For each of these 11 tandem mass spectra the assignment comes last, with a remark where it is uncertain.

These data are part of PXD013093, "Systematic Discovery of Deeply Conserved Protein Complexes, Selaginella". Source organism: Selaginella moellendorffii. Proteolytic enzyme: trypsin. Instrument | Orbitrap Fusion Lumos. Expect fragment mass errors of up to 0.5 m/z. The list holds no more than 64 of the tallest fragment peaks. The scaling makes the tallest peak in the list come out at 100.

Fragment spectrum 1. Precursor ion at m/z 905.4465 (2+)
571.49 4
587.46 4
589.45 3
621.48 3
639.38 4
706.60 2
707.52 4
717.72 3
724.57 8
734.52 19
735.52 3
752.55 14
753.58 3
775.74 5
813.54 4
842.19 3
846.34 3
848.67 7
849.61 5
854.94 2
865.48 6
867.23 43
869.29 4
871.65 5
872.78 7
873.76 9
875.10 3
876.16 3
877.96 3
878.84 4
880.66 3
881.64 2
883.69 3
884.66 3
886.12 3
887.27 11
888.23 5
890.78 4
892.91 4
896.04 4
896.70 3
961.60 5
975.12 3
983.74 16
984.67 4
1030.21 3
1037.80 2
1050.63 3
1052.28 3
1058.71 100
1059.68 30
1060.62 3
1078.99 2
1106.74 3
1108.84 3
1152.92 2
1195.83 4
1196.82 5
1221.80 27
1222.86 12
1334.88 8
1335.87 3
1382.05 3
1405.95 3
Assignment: FGSIAIYPPPEGGYEGR
Assignment confidence: likely, 65%
Lower-ranked matches: none
Neutral mass: 1808.878 Da
Fragment annotation: 571.49 = b6-H2O, 589.45 = b6, 621.48 = y6-NH3, 724.57 = a7, 734.52 = b7-H2O, 735.52 = b7-H2O M+1, 752.55 = b7, 753.58 = b7 M+1, 961.60 = y9, 1058.71 = y10, 1059.68 = y10 M+1, 1221.80 = y11, 1222.86 = y11 M+1, 1334.88 = y12, 1335.87 = y12 M+1

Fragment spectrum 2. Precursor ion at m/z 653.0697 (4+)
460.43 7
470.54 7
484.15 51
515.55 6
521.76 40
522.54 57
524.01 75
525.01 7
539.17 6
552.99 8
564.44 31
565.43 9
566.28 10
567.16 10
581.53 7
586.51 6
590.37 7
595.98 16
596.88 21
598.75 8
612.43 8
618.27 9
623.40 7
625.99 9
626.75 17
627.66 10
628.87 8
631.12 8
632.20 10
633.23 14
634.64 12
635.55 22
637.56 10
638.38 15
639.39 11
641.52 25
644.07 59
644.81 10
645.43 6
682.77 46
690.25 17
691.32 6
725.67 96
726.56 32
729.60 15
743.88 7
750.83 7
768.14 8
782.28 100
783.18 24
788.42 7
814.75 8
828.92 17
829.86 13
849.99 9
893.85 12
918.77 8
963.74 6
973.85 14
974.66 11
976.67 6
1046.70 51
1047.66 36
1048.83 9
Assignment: no confident match
Neutral mass: 2608.250 Da

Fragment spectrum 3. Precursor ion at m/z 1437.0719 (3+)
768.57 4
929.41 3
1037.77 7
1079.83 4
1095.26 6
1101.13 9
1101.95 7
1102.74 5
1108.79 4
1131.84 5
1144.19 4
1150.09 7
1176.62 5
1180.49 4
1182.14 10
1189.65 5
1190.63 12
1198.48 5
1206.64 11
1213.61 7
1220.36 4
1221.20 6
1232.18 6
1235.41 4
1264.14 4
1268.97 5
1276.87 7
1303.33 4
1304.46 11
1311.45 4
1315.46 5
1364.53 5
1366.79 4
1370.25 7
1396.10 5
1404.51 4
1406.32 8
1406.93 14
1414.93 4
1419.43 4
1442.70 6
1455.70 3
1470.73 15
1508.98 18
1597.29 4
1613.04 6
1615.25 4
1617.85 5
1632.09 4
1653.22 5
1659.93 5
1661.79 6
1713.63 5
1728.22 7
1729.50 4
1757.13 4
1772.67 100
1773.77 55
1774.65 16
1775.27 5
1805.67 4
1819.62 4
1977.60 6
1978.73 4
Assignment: unassigned
Neutral mass: 4308.194 Da

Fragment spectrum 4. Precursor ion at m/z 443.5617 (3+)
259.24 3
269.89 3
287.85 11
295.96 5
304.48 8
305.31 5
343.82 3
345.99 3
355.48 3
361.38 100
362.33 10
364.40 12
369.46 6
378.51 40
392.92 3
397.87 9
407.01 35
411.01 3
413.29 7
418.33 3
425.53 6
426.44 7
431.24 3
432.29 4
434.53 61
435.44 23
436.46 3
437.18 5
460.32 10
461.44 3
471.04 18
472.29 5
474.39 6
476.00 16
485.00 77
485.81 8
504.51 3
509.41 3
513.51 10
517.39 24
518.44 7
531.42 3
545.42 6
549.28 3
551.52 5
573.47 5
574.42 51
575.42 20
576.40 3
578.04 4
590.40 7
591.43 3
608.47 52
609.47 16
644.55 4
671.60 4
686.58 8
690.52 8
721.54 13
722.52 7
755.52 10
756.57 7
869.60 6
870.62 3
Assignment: no confident match
Neutral mass: 1327.663 Da

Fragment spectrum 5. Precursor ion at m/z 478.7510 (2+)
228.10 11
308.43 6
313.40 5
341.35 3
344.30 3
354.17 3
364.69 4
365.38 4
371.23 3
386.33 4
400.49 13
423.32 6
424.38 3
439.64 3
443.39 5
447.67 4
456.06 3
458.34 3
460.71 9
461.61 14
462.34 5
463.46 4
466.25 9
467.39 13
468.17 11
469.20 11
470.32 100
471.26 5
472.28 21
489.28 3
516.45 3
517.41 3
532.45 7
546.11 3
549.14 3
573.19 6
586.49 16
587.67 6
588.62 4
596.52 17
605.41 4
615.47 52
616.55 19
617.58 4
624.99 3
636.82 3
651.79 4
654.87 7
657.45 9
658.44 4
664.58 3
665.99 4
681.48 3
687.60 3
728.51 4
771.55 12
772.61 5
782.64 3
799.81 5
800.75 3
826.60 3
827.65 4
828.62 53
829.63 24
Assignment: KGNAYFTR
Assignment confidence: probable, 95%
Lower-ranked matches: none
Mods: none; Mass error: -0.1 ppm; Neutral mass: 955.487 Da
Fragment annotation: 371.23 = b4, 423.32 = y3, 516.45 = b5-H2O, 586.49 = y4, 587.67 = y4 M+1, 657.45 = y5, 658.44 = y5 M+1, 681.48 = b6, 771.55 = y6, 772.61 = y6 M+1, 782.64 = b7, 828.62 = y7, 829.63 = y7 M+1

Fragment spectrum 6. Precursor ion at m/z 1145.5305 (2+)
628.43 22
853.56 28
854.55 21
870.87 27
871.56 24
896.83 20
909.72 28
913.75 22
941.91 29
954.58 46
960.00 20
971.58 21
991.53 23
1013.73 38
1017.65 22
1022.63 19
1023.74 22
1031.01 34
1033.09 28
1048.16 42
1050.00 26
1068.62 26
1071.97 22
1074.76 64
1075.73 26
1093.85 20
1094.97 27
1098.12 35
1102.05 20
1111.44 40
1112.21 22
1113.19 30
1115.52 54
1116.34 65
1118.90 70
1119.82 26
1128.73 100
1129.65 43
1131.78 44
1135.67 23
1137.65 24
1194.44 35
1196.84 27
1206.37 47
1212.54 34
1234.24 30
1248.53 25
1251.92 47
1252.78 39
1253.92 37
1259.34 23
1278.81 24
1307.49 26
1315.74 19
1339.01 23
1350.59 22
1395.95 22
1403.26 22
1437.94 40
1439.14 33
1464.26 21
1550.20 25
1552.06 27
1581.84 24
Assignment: no reliable match
Neutral mass: 2289.046 Da

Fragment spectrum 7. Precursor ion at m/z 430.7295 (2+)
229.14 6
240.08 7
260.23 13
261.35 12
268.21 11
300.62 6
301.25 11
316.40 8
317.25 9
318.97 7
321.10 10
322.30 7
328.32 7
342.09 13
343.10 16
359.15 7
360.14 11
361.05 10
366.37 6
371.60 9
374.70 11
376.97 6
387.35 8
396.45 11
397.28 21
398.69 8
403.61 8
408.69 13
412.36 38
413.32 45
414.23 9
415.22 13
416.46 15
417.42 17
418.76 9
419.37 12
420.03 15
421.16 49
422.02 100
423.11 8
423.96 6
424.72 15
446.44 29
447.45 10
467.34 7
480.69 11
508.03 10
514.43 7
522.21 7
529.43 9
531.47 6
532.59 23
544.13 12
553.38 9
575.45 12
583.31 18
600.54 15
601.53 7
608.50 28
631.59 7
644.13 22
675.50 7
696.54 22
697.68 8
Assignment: EGVEWLK
Assignment confidence: possible, 45%
Lower-ranked matches: none
Neutral mass: 859.444 Da
Fragment annotation: 260.23 = y2, 268.21 = b3-H2O, 366.37 = y6^2+, 397.28 = b4-H2O, 415.22 = b4, 422.02 = precursor-H2O^2+, 446.44 = y3, 447.45 = y3 M+1, 575.45 = y4, 583.31 = b5-H2O

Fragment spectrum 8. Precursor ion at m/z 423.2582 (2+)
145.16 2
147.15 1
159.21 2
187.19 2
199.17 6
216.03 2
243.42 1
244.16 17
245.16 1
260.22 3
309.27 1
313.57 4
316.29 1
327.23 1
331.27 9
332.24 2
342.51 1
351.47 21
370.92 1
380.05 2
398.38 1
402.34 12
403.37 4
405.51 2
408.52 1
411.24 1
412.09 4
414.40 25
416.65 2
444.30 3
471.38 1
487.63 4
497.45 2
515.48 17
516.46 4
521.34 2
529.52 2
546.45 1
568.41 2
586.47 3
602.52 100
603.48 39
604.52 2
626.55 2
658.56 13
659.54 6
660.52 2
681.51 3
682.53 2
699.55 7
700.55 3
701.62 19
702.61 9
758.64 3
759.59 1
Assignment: KSDALALK
Assignment confidence: likely, 80%
Lower-ranked matches: none
Neutral mass: 844.502 Da
Fragment annotation: 199.17 = b2-NH3, 260.22 = y2, 331.27 = b3 or y3, 402.34 = b4, 403.37 = b4 M+1, 414.40 = precursor-H2O^2+, 515.48 = y5, 516.46 = y5 M+1, 568.41 = b6-H2O, 586.47 = b6, 681.51 = b7-H2O

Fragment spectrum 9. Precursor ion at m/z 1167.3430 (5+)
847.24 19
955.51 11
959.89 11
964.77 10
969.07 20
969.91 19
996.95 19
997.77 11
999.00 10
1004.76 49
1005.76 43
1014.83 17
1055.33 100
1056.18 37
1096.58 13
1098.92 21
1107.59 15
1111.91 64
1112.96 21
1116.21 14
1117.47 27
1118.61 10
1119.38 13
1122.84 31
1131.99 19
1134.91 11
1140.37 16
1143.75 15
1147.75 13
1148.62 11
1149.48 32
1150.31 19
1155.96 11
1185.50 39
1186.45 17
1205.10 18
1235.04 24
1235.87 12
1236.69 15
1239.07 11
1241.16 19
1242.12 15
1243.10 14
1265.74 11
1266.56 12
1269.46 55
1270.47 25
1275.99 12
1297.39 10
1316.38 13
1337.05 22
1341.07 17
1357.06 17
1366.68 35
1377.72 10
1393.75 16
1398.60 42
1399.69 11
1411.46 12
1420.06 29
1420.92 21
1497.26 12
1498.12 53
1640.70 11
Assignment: unidentified
Neutral mass: 5831.679 Da

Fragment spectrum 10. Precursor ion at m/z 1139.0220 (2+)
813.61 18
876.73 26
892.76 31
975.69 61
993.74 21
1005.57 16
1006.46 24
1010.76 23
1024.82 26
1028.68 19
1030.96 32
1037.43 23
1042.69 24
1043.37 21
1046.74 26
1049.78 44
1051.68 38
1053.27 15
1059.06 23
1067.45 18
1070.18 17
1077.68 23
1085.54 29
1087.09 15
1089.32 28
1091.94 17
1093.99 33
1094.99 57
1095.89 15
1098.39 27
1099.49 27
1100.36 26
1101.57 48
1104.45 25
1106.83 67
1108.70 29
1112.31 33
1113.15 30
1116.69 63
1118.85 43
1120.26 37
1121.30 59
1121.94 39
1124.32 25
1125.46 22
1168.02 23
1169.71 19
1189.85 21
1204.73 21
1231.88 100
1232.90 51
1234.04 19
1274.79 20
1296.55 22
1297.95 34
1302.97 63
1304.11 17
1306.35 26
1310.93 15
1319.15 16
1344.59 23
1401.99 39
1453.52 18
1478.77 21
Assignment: none found
Neutral mass: 2276.029 Da

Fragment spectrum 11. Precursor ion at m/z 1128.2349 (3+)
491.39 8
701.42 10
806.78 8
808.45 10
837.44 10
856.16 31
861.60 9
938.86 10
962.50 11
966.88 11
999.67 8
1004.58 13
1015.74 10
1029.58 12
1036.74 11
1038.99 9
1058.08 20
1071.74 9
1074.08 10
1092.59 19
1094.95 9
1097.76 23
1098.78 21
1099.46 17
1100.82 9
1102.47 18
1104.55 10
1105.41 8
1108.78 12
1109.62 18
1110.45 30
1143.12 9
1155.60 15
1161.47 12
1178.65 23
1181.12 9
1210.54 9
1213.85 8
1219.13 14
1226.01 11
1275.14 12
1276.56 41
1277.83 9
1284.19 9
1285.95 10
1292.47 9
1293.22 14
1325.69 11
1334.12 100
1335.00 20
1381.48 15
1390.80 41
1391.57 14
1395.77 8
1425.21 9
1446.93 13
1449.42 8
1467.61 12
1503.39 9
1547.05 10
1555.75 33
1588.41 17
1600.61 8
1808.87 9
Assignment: LDDFLLDNQDEDSIAALISNTILEHPIETK
Assignment confidence: probable, 90%
Lower-ranked matches: none
Mods: none; Mass error: +0.0 ppm; Protein match: Uncharacterized protein (SELMODRAFT_124396, D8STF4); Neutral mass: 3381.683 Da
Fragment annotation: 491.39 = b4, 1097.76 = y20^2+, 1102.47 = b20^2+, 1219.13 = y22^2+, 1276.56 = y23^2+, 1334.12 = y24^2+, 1381.48 = y12 or y25-H2O^2+, 1446.93 = y26^2+